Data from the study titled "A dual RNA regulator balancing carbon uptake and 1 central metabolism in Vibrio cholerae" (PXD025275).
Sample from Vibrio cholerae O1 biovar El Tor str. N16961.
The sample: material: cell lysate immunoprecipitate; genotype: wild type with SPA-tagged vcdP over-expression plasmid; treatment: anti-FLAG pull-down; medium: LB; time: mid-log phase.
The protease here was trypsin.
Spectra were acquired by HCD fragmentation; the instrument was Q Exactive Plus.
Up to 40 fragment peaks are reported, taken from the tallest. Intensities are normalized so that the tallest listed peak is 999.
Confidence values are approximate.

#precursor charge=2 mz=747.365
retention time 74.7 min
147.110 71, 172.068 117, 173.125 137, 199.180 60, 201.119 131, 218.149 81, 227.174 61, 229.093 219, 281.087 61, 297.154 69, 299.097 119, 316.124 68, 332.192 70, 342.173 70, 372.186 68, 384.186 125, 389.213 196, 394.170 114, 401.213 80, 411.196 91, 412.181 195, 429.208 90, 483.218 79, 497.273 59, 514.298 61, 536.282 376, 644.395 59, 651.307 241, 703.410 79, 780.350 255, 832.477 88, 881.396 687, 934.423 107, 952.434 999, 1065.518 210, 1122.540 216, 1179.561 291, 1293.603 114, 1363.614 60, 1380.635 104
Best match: ISNGGLATEDFGNAK 99%
Calculated mass: 1492.7158 Da
Matched intensity: 78%
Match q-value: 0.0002
Protein match: Maltoporin (lamB, Q56652)
Protein positions: 346-360
Measured neutral mass: 1492.715 Da
Order not fixed by the main ion series: A14-K15
Fragment ions: y2 218.149, int. NGG 229.093, b3-H2O 297.154, int. SNGG 316.124, y3 332.192, int. NGGL 342.173, b4 372.186, y4 389.213, a5 401.213, b5-H2O 411.196, b5-NH3 412.181, b5 429.208, y5 536.282, y6 651.307, y7 780.350, y8 881.396, y9-H2O 934.423, y9 952.434, y10 1065.518, y11 1122.540, y12 1179.561, y13 1293.603, y14-NH3 1363.614, y14 1380.635